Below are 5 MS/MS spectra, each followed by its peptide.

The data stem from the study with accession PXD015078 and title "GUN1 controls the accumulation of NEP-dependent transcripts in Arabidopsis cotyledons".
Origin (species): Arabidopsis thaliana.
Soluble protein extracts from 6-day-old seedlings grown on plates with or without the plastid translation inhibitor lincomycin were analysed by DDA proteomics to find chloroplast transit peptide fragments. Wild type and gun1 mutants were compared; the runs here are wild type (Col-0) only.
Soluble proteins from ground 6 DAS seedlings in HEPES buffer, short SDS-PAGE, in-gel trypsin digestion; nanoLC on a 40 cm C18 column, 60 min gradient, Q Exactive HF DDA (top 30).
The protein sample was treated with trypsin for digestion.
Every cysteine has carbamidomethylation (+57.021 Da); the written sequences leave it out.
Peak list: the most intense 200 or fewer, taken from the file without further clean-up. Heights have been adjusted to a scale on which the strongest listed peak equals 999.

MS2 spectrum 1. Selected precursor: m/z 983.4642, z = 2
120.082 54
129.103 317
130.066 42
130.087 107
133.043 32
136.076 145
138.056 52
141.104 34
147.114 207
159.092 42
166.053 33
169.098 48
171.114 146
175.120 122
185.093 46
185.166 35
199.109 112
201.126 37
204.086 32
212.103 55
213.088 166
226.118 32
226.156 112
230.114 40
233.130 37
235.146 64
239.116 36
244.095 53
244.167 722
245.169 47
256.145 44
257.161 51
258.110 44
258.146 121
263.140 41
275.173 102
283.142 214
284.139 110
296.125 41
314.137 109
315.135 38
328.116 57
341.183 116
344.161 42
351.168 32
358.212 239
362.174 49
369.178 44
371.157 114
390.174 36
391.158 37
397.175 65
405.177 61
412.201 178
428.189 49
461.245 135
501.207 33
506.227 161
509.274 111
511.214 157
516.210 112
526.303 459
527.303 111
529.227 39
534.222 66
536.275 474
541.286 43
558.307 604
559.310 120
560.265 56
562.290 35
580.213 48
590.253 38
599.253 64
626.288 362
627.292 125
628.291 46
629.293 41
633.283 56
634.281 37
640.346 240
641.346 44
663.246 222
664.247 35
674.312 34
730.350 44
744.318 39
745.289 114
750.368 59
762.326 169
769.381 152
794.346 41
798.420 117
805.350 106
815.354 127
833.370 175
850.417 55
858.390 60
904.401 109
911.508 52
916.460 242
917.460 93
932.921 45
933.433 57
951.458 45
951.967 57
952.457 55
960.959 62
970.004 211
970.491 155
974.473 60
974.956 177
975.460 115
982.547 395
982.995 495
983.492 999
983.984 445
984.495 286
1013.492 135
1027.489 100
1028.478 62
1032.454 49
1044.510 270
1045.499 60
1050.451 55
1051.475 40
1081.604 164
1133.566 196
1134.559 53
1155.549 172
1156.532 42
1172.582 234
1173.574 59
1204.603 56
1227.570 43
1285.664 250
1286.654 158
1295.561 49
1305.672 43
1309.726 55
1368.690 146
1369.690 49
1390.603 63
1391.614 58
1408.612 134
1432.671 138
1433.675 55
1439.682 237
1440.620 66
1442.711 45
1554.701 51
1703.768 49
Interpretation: VYCTHTAPDYSLPWQK (98%)
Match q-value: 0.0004
Fragment matches: 147.114 -> y1, 275.173 -> y2, 461.245 -> y3, 558.307 -> y4, 1133.566 -> y9, 1204.603 -> y10, 1305.672 -> y11, 1442.711 -> y12, 1703.768 -> y14, 263.140 -> b2, 762.326 -> b6, 833.370 -> b7, 1295.561 -> b11, 1408.612 -> b12, 129.103 -> y1-H2O, 130.087 -> y1-NH3, 257.161 -> y2-H2O, 258.146 -> y2-NH3, 541.286 -> y4-NH3, 744.318 -> b6-H2O, 815.354 -> b7-H2O, 1390.603 -> b12-H2O, 235.146 -> a2, 974.473 -> p-H2O++, 974.956 -> p-NH3++, 412.201 -> PWQ internal, 133.043 -> imm C(cam), 136.076 -> imm Y, 159.092 -> imm W, 559.310 -> y4 isotope, 975.460 -> p-NH3++ isotope, 1391.614 -> b12-H2O isotope
Probably mixed in: TPNGYM[Oxidation]LQQFENPANPK (2+), giving 199.109 -> b2, 244.167 -> y2, 358.212 -> y3, 526.303 -> y5, 640.346 -> y6, 769.381 -> y7, 916.460 -> y8, 1044.510 -> y9, 1285.664 -> y11

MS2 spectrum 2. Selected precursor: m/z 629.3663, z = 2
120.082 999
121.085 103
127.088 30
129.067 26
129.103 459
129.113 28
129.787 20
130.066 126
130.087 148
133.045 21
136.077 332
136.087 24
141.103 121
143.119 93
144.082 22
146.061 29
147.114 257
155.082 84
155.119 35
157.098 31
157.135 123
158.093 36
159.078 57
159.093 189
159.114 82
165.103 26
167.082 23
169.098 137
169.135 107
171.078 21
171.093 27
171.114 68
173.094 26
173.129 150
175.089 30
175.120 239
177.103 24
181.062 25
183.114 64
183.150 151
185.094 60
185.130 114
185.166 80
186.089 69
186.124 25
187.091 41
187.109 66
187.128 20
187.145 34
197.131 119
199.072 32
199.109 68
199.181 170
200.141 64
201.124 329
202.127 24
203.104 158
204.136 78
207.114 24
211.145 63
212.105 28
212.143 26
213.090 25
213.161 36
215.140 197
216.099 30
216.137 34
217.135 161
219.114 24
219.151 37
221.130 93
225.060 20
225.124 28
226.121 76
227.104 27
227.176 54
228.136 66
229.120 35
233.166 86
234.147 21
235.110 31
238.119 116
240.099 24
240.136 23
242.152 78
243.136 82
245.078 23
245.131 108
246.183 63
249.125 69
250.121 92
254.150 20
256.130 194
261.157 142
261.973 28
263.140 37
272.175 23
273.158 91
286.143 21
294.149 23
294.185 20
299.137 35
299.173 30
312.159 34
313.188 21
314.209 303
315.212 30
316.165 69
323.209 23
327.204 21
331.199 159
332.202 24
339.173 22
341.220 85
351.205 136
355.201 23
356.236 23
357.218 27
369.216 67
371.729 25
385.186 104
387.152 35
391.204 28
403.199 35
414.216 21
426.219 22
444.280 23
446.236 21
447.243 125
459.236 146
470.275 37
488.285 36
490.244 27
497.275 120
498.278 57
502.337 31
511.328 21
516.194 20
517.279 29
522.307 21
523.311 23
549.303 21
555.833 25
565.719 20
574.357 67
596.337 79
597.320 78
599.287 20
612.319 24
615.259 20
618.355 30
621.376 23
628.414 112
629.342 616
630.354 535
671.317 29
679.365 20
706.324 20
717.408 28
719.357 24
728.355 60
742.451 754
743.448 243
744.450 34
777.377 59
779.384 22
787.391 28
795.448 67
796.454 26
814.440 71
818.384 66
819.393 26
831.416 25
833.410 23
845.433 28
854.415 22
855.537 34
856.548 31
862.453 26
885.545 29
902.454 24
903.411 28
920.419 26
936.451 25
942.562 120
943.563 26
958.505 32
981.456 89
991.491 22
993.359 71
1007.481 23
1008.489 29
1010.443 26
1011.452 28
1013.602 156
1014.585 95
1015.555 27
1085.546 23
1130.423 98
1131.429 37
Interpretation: FPASIPASLQVK (99%)
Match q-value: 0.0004
Fragment matches: 147.114 -> y1, 246.183 -> y2, 574.357 -> y5, 742.451 -> y7, 371.729 -> y7++, 855.537 -> y8, 942.562 -> y9, 1013.602 -> y10, 555.833 -> y11++, 245.131 -> b2, 316.165 -> b3, 403.199 -> b4, 129.103 -> y1-H2O, 130.087 -> y1-NH3, 357.218 -> y3-NH3, 385.186 -> b4-H2O, 217.135 -> a2, 238.119 -> PAS-H2O internal, 256.130 -> PAS internal, 341.220 -> LQV internal, 369.216 -> PASI internal, 497.275 -> PASLQ internal, 120.082 -> imm F, 121.085 -> imm F isotope, 498.278 -> PASLQ internal isotope, 743.448 -> y7 isotope, 744.450 -> y7 2nd isotope, 856.548 -> y8 isotope, 943.563 -> y9 isotope

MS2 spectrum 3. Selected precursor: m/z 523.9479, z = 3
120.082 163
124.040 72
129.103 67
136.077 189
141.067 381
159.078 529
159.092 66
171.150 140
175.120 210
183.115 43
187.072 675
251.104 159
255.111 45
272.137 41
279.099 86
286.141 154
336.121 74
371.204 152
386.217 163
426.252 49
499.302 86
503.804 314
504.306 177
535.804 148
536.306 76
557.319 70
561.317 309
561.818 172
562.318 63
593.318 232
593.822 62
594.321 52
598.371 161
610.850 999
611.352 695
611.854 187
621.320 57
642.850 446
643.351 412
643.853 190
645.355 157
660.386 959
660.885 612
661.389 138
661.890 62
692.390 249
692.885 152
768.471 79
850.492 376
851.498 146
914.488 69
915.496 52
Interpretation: GEVVDRPPVWLM[Oxidation]R (99%)
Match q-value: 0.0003
Fragment matches: 175.120 -> y1, 621.320 -> y4, 914.488 -> y7, 535.804 -> y8++, 593.318 -> y9++, 642.850 -> y10++, 692.390 -> y11++, 187.072 -> b2, 286.141 -> b3, 557.319 -> y4-CH4SO, 850.492 -> y7-CH4SO, 503.804 -> y8-CH4SO++, 561.317 -> y9-CH4SO++, 610.850 -> y10-CH4SO++, 660.386 -> y11-CH4SO++, 159.078 -> a2, 371.204 -> VDR internal, 159.092 -> imm W, 504.306 -> y8-CH4SO++ isotope, 536.306 -> y8++ isotope, 561.818 -> y9-CH4SO++ isotope, 562.318 -> y9-CH4SO++ 2nd isotope, 593.822 -> y9++ isotope, 594.321 -> y9++ 2nd isotope, 611.352 -> y10-CH4SO++ isotope, 611.854 -> y10-CH4SO++ 2nd isotope, 643.351 -> y10++ isotope, 643.853 -> y10++ 2nd isotope, 660.885 -> y11-CH4SO++ isotope, 661.389 -> y11-CH4SO++ 2nd isotope, 661.890 -> y11-CH4SO++ 3rd isotope, 851.498 -> y7-CH4SO isotope, 915.496 -> y7 isotope

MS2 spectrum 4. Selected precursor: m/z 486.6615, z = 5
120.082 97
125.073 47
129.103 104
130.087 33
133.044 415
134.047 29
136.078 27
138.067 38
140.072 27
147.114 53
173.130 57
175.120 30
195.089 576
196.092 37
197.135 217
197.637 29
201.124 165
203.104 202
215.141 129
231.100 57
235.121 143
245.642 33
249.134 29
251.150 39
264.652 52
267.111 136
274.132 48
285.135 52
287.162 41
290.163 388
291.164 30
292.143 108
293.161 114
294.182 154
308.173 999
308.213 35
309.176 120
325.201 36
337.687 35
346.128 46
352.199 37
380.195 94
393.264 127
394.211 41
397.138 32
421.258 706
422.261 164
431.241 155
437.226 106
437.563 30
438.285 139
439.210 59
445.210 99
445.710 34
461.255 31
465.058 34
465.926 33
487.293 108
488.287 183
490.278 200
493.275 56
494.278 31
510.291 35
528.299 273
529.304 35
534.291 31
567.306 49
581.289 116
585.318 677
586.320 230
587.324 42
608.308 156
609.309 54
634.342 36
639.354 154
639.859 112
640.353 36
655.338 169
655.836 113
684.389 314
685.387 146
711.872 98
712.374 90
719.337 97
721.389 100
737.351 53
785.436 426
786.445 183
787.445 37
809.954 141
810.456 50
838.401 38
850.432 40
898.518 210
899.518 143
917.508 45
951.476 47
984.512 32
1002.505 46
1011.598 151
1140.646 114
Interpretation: HGIICTEDLIHEILTVGPHFK (99%)
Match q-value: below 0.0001
From protein: Large ribosomal subunit protein uL30y (RPL7B, P60040)
Fragment matches: 147.114 -> y1, 294.182 -> y2, 431.241 -> y3, 528.299 -> y4, 264.652 -> y4++, 585.318 -> y5, 293.161 -> y5++, 684.389 -> y6, 785.436 -> y7, 898.518 -> y8, 1011.598 -> y9, 1140.646 -> y10, 639.354 -> y11++, 809.954 -> y14++, 195.089 -> b2, 308.173 -> b3, 421.258 -> b4, 581.289 -> b5, 129.103 -> y1-H2O, 130.087 -> y1-NH3, 290.163 -> b3-H2O, 393.264 -> a4, 173.130 -> TV-CO internal, 201.124 -> TV internal, 203.104 -> TE-CO internal, 215.141 -> LT internal, 231.100 -> TE internal, 235.121 -> PH internal, 251.150 -> IH internal, 267.111 -> HE internal, 285.135 -> HF internal, 292.143 -> GPH internal, 346.128 -> TED internal, 380.195 -> IHE internal, 439.210 -> GPHF internal, 120.082 -> imm F, 133.044 -> imm C(cam), 134.047 -> imm C(cam) isotope, 196.092 -> b2 isotope, 291.164 -> b3-H2O isotope, 309.176 -> b3 isotope, 422.261 -> b4 isotope, 529.304 -> y4 isotope, 586.320 -> y5 isotope, 587.324 -> y5 2nd isotope, 639.859 -> y11++ isotope, 685.387 -> y6 isotope, 786.445 -> y7 isotope, 787.445 -> y7 2nd isotope, 810.456 -> y14++ isotope, 899.518 -> y8 isotope

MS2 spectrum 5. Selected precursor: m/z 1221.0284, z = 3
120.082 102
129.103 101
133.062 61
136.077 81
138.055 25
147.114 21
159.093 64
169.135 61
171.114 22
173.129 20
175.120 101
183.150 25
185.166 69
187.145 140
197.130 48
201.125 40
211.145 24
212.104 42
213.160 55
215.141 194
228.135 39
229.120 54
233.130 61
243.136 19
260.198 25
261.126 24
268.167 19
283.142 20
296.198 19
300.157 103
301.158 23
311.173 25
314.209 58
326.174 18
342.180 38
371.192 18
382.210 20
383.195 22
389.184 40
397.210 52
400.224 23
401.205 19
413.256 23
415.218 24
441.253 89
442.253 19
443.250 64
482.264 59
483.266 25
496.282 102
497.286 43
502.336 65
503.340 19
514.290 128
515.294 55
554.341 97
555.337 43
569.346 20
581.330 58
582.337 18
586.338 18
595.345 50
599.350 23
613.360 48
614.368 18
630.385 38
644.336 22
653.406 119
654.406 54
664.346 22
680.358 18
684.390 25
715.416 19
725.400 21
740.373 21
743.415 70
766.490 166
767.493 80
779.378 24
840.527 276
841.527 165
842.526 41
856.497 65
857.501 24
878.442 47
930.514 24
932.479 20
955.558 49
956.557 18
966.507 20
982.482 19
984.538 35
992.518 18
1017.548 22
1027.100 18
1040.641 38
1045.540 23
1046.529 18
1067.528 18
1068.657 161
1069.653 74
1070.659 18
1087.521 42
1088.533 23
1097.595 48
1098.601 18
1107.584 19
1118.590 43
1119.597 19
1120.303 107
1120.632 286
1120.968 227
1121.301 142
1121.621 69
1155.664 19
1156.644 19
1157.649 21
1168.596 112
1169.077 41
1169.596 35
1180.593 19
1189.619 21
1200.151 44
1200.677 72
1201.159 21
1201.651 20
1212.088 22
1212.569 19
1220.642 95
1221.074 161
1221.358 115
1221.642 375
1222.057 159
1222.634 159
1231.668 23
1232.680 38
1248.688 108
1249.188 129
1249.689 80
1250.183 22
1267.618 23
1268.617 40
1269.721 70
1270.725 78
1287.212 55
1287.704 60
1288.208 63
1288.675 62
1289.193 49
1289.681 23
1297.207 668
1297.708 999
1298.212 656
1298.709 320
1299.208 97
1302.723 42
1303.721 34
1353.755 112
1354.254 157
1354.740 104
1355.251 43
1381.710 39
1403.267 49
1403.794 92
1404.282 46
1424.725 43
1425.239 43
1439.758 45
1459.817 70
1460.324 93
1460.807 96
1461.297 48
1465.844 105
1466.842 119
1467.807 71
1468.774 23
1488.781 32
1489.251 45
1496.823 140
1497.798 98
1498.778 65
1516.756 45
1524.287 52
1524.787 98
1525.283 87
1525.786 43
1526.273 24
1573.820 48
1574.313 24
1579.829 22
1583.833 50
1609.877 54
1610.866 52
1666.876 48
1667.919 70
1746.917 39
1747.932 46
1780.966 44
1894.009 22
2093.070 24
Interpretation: SSKPPFVIVLPPPNVTGALHIGHALTSAIEDTIIR (90%)
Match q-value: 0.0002
Fragment matches: 175.120 -> y1, 502.336 -> y4, 930.514 -> y8, 1017.548 -> y9, 1118.590 -> y10, 1231.668 -> y11, 1302.723 -> y12, 1439.758 -> y13, 1496.823 -> y14, 1609.877 -> y15, 1746.917 -> y16, 1200.151 -> y23++, 1248.688 -> y24++, 1297.207 -> y25++, 1353.755 -> y26++, 1403.267 -> y27++, 1459.817 -> y28++, 1120.303 -> y32+++, 400.224 -> b4, 644.336 -> b6, 743.415 -> b7, 856.497 -> b8, 955.558 -> b9, 1068.657 -> b10, 599.350 -> y5-H2O, 1288.675 -> y25-NH3++, 382.210 -> b4-H2O, 383.195 -> b4-NH3, 725.400 -> b7-H2O, 715.416 -> a7, 311.173 -> PNV internal, 342.180 -> PPF internal, 401.205 -> SAIE internal, 443.250 -> DTII internal, 120.082 -> imm F, 503.340 -> y4 isotope, 857.501 -> b8 isotope, 956.557 -> b9 isotope, 1069.653 -> b10 isotope, 1070.659 -> b10 2nd isotope, 1119.597 -> y10 isotope, 1120.632 -> y32+++ isotope, 1120.968 -> y32+++ 2nd isotope, 1121.301 -> y32+++ 3rd isotope, 1249.188 -> y24++ isotope, 1249.689 -> y24++ 2nd isotope, 1250.183 -> y24++ 3rd isotope, 1297.708 -> y25++ isotope, 1298.212 -> y25++ 2nd isotope, 1298.709 -> y25++ 3rd isotope, 1303.721 -> y12 isotope, 1354.254 -> y26++ isotope, 1460.324 -> y28++ isotope, 1747.932 -> y16 isotope